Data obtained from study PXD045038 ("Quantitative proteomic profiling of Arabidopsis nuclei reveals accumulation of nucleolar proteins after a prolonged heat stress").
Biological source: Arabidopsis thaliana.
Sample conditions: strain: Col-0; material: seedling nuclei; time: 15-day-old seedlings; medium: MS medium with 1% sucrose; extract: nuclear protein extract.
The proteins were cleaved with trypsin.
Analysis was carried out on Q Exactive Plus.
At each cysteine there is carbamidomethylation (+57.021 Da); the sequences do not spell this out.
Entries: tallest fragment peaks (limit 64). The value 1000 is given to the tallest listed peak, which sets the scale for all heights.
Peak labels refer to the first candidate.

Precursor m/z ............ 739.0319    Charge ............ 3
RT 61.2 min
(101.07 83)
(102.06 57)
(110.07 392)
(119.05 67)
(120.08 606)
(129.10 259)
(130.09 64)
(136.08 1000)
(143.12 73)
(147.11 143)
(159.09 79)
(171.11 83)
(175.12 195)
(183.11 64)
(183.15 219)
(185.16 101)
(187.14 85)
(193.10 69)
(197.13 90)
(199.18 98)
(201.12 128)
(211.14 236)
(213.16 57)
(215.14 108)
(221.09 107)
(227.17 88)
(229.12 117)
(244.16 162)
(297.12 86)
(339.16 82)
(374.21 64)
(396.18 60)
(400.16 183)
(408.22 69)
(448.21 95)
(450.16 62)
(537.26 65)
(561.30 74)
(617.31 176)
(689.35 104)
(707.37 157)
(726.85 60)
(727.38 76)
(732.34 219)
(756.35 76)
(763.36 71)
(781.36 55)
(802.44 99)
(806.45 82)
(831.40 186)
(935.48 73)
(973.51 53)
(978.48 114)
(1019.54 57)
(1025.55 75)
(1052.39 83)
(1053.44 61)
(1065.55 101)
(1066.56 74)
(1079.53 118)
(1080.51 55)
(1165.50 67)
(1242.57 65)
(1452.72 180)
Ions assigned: {"immonium Y": 136.08, "immonium F": 120.08, "immonium H": 110.07, "internal PL": 211.14, "y6": 732.34, "internal PL-CO": 183.15, "y1": 175.12, "y7": 831.40, "y12": 1452.72, "y5": 617.31, "y9": 1079.53, "y8": 978.48, "internal TL": 215.14, "b2": 221.09, "internal LV-CO": 185.16, "internal VP": 197.13, "internal TL-CO": 187.14, "b8": 763.36, "a2": 193.10, "y10": 1242.57, "internal PLY": 374.21, "b5": 450.16, "y12 2+": 726.85, "internal LV": 213.16, "b10": 973.51}
Possible identities:
1. YGGGDTLVPLYTFVDYAAHR (99%)
Molecular formula: C103H147N25O30
Error: -0.3 ppm
Cleavages seen: 10 of 19
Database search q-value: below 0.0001
Measured neutral mass: 2214.074 Da